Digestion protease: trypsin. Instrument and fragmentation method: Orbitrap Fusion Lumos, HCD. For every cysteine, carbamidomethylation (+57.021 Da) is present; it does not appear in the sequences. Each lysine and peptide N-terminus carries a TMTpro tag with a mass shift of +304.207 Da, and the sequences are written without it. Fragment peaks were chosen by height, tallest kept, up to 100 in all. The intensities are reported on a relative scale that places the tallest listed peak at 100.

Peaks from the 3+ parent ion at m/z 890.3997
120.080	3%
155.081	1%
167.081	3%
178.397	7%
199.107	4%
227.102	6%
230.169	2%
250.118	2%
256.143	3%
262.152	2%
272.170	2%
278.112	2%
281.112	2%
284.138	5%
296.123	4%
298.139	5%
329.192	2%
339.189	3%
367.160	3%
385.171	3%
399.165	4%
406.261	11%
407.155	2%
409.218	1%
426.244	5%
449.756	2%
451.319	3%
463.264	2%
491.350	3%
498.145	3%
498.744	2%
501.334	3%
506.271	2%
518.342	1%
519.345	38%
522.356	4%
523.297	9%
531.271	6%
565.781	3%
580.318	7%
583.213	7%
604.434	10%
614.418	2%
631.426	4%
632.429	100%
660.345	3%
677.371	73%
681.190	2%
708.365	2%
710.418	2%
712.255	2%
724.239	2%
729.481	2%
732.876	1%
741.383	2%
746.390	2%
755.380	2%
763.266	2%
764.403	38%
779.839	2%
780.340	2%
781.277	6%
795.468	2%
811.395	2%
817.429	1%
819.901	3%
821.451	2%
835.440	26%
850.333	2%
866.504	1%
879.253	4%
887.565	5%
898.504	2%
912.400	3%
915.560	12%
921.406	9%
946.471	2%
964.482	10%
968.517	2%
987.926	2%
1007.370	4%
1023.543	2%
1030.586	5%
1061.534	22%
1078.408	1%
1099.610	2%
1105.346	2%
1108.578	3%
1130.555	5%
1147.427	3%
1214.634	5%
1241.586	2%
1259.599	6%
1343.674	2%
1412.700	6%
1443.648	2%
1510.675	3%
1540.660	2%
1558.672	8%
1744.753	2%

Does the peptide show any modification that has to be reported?
Yes. Modification entry: phosphorylation on S7 and phosphorylation on S10.

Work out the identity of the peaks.
y2 +PR 272.170
y3 +G 329.192
y4 +P 426.244
y5 +P 523.297
y5^2 262.152
y6 +G 580.318
y7 +P 677.371
y7^2 339.189
y8 +S 764.403
y9 +A 835.440
y10 +E 964.482
y11 +P 1061.534
y11^2 531.271
b1 +T 406.261
b2 +L 519.345
b3 +L 632.429
b4 +P 729.481
b5 +W 915.560
b6 +D 1030.586
y4-NH3 409.218
y5-NH3 506.271
y7-NH3 660.345
y8-H2O 746.390
y9-H2O 817.429
y10-H2O 946.471
y12-H3PO4 1130.555
y12-H3PO4^2 565.781
y13-H3PO4 1259.599
b2-H2O 501.334
b3-H2O 614.418
b7-H3PO4 1099.610
b8-H3PO4 1214.634
b9-H3PO4 1343.674
b10-H3PO4 1510.675
a2 491.350
a3 604.434
a5 887.565
internal PG 155.081
internal PE-CO 199.107
internal PE 227.102
internal PW-CO 256.143
internal PW 284.138
internal PEA 298.139
internal PEAS 385.171
internal PWD 399.165
internal PWDS[Phospho]D 681.190

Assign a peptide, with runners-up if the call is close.
TLLPWDS[Phospho]DES[Phospho]PEASPGPPGPR, 99%

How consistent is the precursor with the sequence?
Referenced to the computed m/z of 890.4001, the error is -0.4 ppm.